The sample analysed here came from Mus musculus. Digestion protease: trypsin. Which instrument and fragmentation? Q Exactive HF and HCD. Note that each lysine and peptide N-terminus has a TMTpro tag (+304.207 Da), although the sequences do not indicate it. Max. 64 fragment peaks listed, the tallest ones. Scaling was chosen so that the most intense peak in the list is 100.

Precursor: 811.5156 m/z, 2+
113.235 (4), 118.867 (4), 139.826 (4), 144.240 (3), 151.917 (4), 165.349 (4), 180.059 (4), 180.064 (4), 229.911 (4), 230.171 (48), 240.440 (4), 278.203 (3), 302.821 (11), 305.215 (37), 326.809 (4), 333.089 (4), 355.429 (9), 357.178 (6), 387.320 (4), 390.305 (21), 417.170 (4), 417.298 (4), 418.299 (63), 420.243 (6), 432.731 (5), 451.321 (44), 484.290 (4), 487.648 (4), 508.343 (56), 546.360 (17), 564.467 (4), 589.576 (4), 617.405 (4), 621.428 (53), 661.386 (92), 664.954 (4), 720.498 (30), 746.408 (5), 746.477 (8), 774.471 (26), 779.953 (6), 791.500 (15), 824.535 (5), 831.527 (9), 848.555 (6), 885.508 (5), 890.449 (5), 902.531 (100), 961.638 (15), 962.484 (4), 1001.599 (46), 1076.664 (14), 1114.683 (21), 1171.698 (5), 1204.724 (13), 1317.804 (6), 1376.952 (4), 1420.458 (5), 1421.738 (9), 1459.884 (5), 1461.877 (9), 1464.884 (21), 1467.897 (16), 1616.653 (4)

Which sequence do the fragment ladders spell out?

The neutral mass is 1621.017 Da for the 2+ precursor at m/z 811.5156.

Stepping through the y ions from the C-terminus, beginning from water plus a proton (19.018):
y1 451.321: +432.303 = K(+304.21)
y2 508.343: +57.022 = G
y3 621.428: +113.085 = L/I
y4 720.498: +99.070 = V
y5 848.555: +128.057 = Q
y6 961.638: +113.083 = L/I
y7 1076.664: +115.026 = D
y8 1204.724: +128.060 = Q
How far from the last y ion to MH+? 417.30 = L/I with the terminal +304.21

The b ladder begins at 1.007 (a proton) and is read from the N-terminus:
b1 418.299: +417.292 = L/I with the terminal +304.21
b2 546.360: +128.061 = Q
b3 661.386: +115.026 = D
b4 774.471: +113.085 = L/I
b5 902.531: +128.060 = Q
b6 1001.599: +99.068 = V
b7 1114.683: +113.084 = L/I
b8 1171.698: +57.015 = G
Interval from the last b ion to the full peptide (MH+ less H2O): 432.32 = K(+304.21)

For the matched peptide, LQDLQVLGK, the calculated mass is 1621.006 Da. The masses do not tell L from I, so that choice is not read from the ladders.

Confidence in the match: confident
Peaks accounted for: y1 = 451.321, y2 = 508.343, y3 = 621.428, y4 = 720.498, y5 = 848.555, y6 = 961.638, y7 = 1076.664, y8 = 1204.724, b1 = 418.299, b2 = 546.360, b3 = 661.386, b4 = 774.471, b5 = 902.531, b6 = 1001.599, b7 = 1114.683, b8 = 1171.698, y5-NH3 = 831.527, b5-NH3 = 885.508, a1 = 390.305, a4 = 746.477, internal QDL = 357.178, tag ion = 305.215